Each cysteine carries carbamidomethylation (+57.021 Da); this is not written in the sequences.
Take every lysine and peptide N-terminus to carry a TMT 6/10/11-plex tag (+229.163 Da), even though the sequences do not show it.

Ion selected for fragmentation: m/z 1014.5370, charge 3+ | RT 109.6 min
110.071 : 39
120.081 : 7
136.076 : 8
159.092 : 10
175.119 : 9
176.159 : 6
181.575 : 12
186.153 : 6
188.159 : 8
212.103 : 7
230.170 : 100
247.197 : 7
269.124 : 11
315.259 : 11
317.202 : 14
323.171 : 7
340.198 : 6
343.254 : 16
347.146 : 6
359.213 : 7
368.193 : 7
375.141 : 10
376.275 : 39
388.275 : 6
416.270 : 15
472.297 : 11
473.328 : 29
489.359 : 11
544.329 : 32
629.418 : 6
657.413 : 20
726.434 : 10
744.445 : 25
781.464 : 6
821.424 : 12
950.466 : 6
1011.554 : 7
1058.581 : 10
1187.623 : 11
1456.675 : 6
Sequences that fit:
#1 SVQLSWQEPEHPNGVITEYEIK - firm
Chemical formula: C132[13C]8H215N31[15N]2O42; Mass error: -0.6 ppm; Share of listed intensity explained: 68%; Bonds covered: 11 of 21; Stretches of unproven order: W6-Q7, P9-I16, T17-E18, Y19-E20
Peak identities: {"y1": 376.275, "y2": 489.359, "y4": 781.464, "y6": 1011.554, "b1": 317.202, "b2": 416.270, "b3": 544.329, "b4": 657.413, "b5": 744.445, "b7": 1058.581, "b8": 1187.623, "b5-H2O": 726.434, "a2": 388.275, "a4": 629.418, "PN internal": 212.103, "PNG internal": 269.124, "PNGV internal": 368.193, "imm(H)": 110.071, "imm(Y)": 136.076, "imm(W)": 159.092, "intact tag": 230.170}

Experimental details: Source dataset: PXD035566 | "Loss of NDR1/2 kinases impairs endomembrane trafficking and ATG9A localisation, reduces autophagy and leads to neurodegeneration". Sample source (organism): Mus musculus. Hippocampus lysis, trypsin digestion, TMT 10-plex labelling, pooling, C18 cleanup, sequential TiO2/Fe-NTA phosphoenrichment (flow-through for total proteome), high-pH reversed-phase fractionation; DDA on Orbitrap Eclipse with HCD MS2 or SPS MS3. Sample details: strain: C57BL/6J background; material: hippocampus; time: postnatal day 20; extract: total proteome (phospho-enrichment flow-through), high-pH reversed-phase fraction; tmt mix: 5 control and 5 Ndr1/2 double knockout hippocampi; fraction: high-pH fraction 4. Digestion enzyme: trypsin. The spectra come from Orbitrap Eclipse, and fragmentation was by HCD.